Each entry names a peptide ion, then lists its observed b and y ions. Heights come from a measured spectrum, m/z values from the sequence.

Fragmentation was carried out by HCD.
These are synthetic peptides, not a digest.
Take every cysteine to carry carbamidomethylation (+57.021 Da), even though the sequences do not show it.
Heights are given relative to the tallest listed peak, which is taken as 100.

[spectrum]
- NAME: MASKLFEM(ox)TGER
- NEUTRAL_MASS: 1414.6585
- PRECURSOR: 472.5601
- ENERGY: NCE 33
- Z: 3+
	175.1190, 38 <y1+>
	181.0951, 3 <y3++>
	203.0849, 23 <b2+>
	304.1616, 5 <y2+>
	361.1830, 47 <y3+>
	462.2307, 64 <y4+>
	531.2960, 4 <b5+>
	563.7817, 29 <y9++>
	607.2977, 43 <y10++>
	609.2661, 30 <y5+>
	642.8163, 47 <y11++>
	678.3643, 3 <b6+>
	738.3087, 38 <y6+>
	807.4069, 5 <b7+>
	885.3771, 100 <y7+>
	998.4612, 72 <y8+>

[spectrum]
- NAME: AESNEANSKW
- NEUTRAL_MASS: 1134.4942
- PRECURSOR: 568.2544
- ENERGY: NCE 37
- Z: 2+
	201.0870, 100 <b2+>
	205.0972, 20 <y1+>
	288.1190, 10 <b3+>
	333.1921, 40 <y2+>
	402.1619, 20 <b4+>
	420.2242, 29 <y3+>
	531.2045, 6 <b5+>
	534.2671, 32 <y4+>
	602.2416, 2 <b6+>
	605.3042, 36 <y5+>
	734.3468, 19 <y6+>
	848.3897, 12 <y7+>
	935.4218, 42 <y8+>
	1064.4644, 3 <y9+>

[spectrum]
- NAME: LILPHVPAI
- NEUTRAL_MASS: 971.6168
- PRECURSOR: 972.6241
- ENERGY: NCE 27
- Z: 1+
	227.1754, 3 <b2+>
	300.1918, 3 <y3+>
	399.2602, 3 <y4+>
	437.3122, 3 <b4+>
	574.3712, 30 <b5+>
	633.3719, 32 <y6+>
	673.4396, 100 <b6+>
	746.4559, 7 <y7+>

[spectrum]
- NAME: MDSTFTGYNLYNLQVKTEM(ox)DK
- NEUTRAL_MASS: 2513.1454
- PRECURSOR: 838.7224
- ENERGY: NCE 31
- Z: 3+
	147.1128, 25 <y1+>
	247.0747, 100 <b2+>
	262.1397, 15 <y2+>
	334.1067, 29 <b3+>
	384.1838, 5 <y6++>
	409.1751, 18 <y3+>
	435.1544, 5 <b4+>
	538.2177, 14 <y4+>
	639.2654, 49 <y5+>
	692.8425, 24 <y11++>
	749.3845, 23 <y12++>
	767.3604, 60 <y6+>
	806.4060, 40 <y13++>
	866.4288, 35 <y7+>
	887.9376, 13 <y14++>
	916.4484, 41 <y15++>
	966.9722, 34 <y16++>
	994.4874, 36 <y8+>
	1040.5065, 22 <y17++>
	1107.5714, 26 <y9+>
	1134.5463, 8 <y19++>
	1192.0597, 6 <y20++>
	1221.6144, 42 <y10+>
	1384.6777, 45 <y11+>
	1497.7617, 12 <y12+>
	1611.8047, 6 <y13+>

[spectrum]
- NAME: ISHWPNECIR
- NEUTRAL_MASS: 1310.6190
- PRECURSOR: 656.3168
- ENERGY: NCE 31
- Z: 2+
	175.1190, 4 <y1+>
	201.1234, 1 <b2+>
	288.2030, 1 <y2+>
	338.1823, 33 <b3+>
	394.6896, 1 <y6++>
	448.2337, 3 <y3+>
	487.7293, 3 <y7++>
	524.2616, 6 <b4+>
	556.2587, 13 <y8++>
	577.2762, 1 <y4+>
	599.7747, 6 <y9++>
	691.3192, 3 <y5+>
	788.3719, 100 <y6+>
	974.4512, 37 <y7+>
	1111.5101, 2 <y8+>
	1198.5422, 1 <y9+>

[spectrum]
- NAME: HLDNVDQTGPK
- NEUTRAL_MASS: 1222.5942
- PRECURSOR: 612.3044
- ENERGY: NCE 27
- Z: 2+
	147.1128, 1 <y1+>
	244.1656, 7 <y2+>
	251.1503, 64 <b2+>
	301.1870, 8 <y3+>
	366.1772, 8 <b3+>
	402.2347, 4 <y4+>
	480.2201, 5 <b4+>
	530.2933, 11 <y5+>
	543.7749, 2 <y10++>
	579.2885, 6 <b5+>
	645.3203, 12 <y6+>
	694.3155, 11 <b6+>
	744.3887, 6 <y7+>
	822.3741, 3 <b7+>
	858.4316, 15 <y8+>
	923.4218, 4 <b8+>
	973.4585, 100 <y9+>
	980.4432, 6 <b9+>
	1086.5426, 47 <y10+>